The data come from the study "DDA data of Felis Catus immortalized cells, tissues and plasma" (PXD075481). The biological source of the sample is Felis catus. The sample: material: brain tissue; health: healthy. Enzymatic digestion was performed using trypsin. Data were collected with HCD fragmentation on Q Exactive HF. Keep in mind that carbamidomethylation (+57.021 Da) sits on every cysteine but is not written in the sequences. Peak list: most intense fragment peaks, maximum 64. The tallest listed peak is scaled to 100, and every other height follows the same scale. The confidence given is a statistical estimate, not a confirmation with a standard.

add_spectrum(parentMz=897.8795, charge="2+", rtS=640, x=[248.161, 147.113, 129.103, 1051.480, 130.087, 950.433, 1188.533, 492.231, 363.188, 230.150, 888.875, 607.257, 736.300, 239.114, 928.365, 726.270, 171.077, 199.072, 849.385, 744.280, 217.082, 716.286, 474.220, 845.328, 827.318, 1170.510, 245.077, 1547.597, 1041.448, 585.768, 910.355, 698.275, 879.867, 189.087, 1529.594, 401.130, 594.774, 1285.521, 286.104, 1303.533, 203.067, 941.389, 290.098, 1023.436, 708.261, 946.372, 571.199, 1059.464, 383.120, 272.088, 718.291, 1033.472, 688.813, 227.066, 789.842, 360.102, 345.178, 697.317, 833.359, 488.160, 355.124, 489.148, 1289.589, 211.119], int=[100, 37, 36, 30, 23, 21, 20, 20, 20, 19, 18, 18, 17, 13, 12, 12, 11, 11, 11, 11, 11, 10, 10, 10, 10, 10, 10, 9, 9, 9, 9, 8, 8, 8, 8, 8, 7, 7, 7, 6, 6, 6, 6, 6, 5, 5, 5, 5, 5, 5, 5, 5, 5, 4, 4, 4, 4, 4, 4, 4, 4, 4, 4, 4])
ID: ESSDSTHTTIEDEDTK
Certainty: 99%
Competing matches: none
Mods: none
Intensity explained: 89%
Source protein: calcium/calmodulin-dependent protein kinase (CAMK2B, A0ABI7XGT9)
Protein positions: 532-547
Taxon: Felis catus
Residues whose order the peaks leave open: S3-D4
Annotation: 248.161 is y2, 147.113 is y1, 129.103 is y1-H2O, 1051.480 is y9, 130.087 is y1-NH3, 950.433 is y8, 1188.533 is y10, 492.231 is y4, 363.188 is y3, 230.150 is y2-H2O, 888.875 is parent-H2O++, 607.257 is y5, 736.300 is y6, 239.114 is int TH, 928.365 is b9-H2O, 726.270 is b7-H2O, 199.072 is b2-H2O, 849.385 is y7, 744.280 is b7, 217.082 is b2, 716.286 is a7, 474.220 is y4-H2O, 845.328 is b8, 827.318 is b8-H2O, 245.077 is int ED, 1547.597 is b14, 1041.448 is b10-H2O, 585.768 is y10-H2O++, 189.087 is a2, 1529.594 is b14-H2O, 401.130 is b4-H2O, 594.774 is y10++, 1285.521 is b12-H2O, 286.104 is b3-H2O, 1303.533 is b12, 203.067 is int SD, 290.098 is int SSD, 946.372 is b9, 1059.464 is b10, 272.088 is int SSD-H2O, 718.291 is y6-H2O, 1033.472 is y9-H2O, 688.813 is y12++, 227.066 is int ED-H2O, 789.842 is y14++, 360.102 is int DED, 345.178 is y3-H2O, 833.359 is y15++, 488.160 is b5-H2O, 489.148 is int EDED, 1289.589 is y11, 211.119 is int TH-CO